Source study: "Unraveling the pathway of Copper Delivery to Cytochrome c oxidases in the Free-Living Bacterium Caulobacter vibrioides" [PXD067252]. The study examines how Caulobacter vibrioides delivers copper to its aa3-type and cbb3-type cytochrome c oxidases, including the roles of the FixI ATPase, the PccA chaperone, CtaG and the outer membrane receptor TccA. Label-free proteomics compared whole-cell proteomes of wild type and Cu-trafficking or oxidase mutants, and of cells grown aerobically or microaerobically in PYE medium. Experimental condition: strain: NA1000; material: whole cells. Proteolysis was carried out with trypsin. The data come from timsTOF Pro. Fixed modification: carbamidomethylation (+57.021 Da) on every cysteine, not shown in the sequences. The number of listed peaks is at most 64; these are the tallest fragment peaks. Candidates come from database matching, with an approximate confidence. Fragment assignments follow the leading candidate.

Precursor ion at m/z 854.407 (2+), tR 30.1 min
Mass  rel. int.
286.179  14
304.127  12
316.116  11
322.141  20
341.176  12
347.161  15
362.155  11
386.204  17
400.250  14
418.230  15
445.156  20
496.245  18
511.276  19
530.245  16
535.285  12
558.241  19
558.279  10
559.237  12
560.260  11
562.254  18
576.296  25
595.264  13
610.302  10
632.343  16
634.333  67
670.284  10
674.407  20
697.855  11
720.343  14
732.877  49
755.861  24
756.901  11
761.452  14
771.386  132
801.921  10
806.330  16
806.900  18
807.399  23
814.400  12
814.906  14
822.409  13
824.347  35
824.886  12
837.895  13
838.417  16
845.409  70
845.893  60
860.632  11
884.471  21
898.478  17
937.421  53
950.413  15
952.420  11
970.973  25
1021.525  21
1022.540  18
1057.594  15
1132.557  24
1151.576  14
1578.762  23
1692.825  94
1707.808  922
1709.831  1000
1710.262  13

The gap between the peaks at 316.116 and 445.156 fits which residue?
A residue mass of 129.043, that of glutamate (E), matches the observed gap of 129.040.

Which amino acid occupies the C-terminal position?
Arginine, R.

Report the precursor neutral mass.
1706.799 Da, from (m/z − 1.00728) × 2.

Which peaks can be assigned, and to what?
ion	m/z
y5	634.33
y6 +H	771.39
y7 +I	884.47
y8 +H	1021.53
y8²⁺	511.28
y10²⁺ +LE	632.34
y13 +DAE	1578.76
b3 +EDA	316.12
b4 +E	445.16
b5 +L	558.24
b7 +EH	824.35
b8 +I	937.42
y9-H2O	1132.56
b7-H2O	806.33
a5	530.25
precursor-H2O²⁺	845.41
precursor-NH3²⁺	845.89
precursor	1707.81

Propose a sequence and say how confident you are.
1) EDAELEHIHWATTR | high

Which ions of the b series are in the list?
b3, b4, b5, b7 and b8.